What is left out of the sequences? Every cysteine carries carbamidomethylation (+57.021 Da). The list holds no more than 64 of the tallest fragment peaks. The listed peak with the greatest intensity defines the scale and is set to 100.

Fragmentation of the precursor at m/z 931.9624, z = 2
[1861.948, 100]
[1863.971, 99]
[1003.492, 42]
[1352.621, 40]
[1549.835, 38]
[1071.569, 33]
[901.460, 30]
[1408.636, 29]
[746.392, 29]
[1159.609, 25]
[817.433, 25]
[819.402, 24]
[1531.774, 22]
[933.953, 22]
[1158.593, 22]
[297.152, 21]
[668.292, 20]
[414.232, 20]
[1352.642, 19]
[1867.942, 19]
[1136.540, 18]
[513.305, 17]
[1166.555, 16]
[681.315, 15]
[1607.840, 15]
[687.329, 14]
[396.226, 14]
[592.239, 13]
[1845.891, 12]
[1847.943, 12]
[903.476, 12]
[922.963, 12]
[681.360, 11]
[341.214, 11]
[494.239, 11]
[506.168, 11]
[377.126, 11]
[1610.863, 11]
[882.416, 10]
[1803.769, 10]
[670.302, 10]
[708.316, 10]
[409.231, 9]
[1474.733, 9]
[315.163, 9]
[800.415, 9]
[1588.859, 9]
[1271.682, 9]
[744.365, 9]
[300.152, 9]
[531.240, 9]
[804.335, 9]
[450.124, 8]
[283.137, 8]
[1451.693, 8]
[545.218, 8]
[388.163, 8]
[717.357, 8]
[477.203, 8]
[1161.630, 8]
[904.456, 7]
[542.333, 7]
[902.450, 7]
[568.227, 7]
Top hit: FNSGADLSGITEENAPLK [90%]
Modified residues: none
Chemical formula: C80H127N21O30
Calculated monoisotopic mass: 1861.9058 Da
Mass error: +2.4 ppm
Explained intensity: 13%
Bonds covered: 7 of 17
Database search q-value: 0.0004
Protein: Alpha-1-antitrypsin 1-5 (Serpina1e, Q00898)
Residues: 330-347
Neutral mass: 1861.910 Da
Termini: one end was not made by the enzyme
Peaks accounted for: 388.16 is b4-H2O, 477.20 is b5, 542.33 is y5, 592.24 is b6, 800.42 is y7, 901.46 is y8, 922.96 is p-H2O^2, 1071.57 is y10, 1158.59 is y11, 1271.68 is y12

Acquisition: Sample species: Mus musculus. Conditions of this sample: material: sperm from caudal epididymis; time: 8 weeks old; multiplexed genotypes: Tmem232 knockout and wild type. The proteins were cleaved with trypsin. The mass spectrometer used for acquisition was timsTOF Pro. Where isotope peaks gave a fragment's charge, it was converted to its singly charged m/z.